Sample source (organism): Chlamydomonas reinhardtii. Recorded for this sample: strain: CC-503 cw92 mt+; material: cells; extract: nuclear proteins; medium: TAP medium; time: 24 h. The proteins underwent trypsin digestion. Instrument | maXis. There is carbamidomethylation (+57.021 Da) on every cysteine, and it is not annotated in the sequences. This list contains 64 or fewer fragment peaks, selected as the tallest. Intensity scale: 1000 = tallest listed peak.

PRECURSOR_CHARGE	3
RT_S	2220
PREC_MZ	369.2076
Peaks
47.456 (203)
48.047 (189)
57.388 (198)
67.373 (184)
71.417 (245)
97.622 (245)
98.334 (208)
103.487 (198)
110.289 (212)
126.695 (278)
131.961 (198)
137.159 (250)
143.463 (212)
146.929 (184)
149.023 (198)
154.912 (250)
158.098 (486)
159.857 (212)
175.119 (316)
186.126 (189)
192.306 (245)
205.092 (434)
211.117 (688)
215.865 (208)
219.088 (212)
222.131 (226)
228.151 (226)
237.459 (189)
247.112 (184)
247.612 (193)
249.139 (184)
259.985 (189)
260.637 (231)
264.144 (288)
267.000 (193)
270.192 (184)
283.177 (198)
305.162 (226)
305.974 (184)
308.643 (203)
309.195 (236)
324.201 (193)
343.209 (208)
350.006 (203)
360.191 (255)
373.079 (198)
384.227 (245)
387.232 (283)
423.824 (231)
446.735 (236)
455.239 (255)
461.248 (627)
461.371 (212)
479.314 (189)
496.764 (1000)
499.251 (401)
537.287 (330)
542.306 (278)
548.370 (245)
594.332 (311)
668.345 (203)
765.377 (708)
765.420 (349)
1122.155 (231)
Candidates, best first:
#1 LARPSSATFR (0.99)
Modifications: none; Chemical formula: C48H80N16O14; Calculated monoisotopic mass: 1104.6040 Da; Precursor mass error: -2.7 ppm; Share of listed intensity explained: 21%; Residues whose order the peaks leave open: S5-F9
Matched peaks:
mz,ion
175.119,y1
668.345,y6
765.377,y7
461.248,y8++
496.764,y9++
305.162,y2-NH3
324.201,b3-NH3
594.332,b6-H2O